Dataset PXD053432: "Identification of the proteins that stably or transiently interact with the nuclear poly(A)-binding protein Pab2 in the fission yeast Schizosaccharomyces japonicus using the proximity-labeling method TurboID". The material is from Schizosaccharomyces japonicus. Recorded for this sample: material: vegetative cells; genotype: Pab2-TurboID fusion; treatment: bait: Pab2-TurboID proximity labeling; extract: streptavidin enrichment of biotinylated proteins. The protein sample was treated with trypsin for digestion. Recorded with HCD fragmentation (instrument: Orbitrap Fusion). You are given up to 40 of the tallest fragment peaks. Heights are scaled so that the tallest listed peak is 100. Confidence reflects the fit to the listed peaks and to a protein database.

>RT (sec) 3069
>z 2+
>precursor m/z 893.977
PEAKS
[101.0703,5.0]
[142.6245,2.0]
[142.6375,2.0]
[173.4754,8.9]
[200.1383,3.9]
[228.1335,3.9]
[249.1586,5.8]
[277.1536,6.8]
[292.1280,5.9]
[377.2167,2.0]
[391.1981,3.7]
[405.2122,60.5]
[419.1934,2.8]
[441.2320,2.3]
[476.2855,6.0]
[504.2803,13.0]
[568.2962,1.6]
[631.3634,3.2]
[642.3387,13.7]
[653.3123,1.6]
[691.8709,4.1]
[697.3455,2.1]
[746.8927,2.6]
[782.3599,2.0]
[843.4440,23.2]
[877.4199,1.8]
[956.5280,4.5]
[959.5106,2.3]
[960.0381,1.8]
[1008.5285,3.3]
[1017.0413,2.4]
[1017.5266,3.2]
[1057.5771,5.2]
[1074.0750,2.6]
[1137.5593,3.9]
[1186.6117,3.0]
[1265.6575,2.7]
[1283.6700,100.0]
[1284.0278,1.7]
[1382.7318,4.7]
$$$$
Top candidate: IYQVPETLPDEILEK
ID confidence: secure, 99%
Theoretical neutral mass: 1785.9400 Da
Matched intensity: 87%
Backbone bonds with an ion: 8 of 14
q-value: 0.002
From protein: Ubiquitinated histone-like protein Uhp1 (obr1, B6K0X9)
Location: 94-108
Organism: Schizosaccharomyces japonicus
Peptide ends: one end was not made by the enzyme
Fragment ions:
101.0703	imm(Q)
200.1383	internal-QV-28
228.1335	internal-QV
249.1586	a2
277.1536	b2
292.1280	internal-YQ
377.2167	a3
391.1981	internal-YQV
405.2122	b3
441.2320	internal-PETL
476.2855	a4
504.2803	b4
568.2962	internal-PDEIL
631.3634	y5
642.3387	y11^2
653.3123	internal-PETLPD
691.8709	y12^2
746.8927	y13-18^2
843.4440	y7
956.5280	y8
1057.5771	y9
1186.6117	y10
1265.6575	y11-18
1283.6700	y11
1382.7318	y12